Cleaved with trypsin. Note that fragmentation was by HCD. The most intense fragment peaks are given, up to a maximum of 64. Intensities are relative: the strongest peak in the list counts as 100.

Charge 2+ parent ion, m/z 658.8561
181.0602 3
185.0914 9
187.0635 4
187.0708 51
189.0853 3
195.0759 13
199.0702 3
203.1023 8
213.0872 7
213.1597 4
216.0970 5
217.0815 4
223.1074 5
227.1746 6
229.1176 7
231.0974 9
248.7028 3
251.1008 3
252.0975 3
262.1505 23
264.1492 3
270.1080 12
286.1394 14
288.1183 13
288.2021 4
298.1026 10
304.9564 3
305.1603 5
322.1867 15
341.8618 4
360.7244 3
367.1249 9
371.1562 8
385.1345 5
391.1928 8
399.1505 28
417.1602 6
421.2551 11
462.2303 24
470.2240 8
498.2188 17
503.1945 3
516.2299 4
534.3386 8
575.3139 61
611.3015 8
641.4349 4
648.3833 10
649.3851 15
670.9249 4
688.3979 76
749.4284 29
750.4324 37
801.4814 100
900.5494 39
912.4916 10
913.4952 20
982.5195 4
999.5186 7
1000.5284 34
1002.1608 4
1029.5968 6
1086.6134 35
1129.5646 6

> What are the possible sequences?
ETGEVLILAESR 99%

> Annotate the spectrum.
mz,ion
262.1505,y2
391.1928,y3
462.2303,y4
575.3139,y5
688.3979,y6
801.4814,y7
900.5494,y8
1029.5968,y9
1086.6134,y10
231.0974,b2
288.1183,b3
417.1602,b4
516.2299,b5
213.0872,b2-H2O
270.1080,b3-H2O
399.1505,b4-H2O
498.2188,b5-H2O
611.3015,b6-H2O
203.1023,a2
189.0853,internal ES-CO
199.0702,internal ES-H2O
213.1597,internal VL
217.0815,internal ES
227.1746,internal LI
229.1176,internal EV
286.1394,internal GEV
Probably mixed in: EGESYTNLVFR, charge 2, m/z 657.82; its peaks: b2 187.0708, y2 322.1867, y3 421.2551, y4 534.3386, y5 648.3833, y6 749.4284, y7 912.4916, y8 999.5186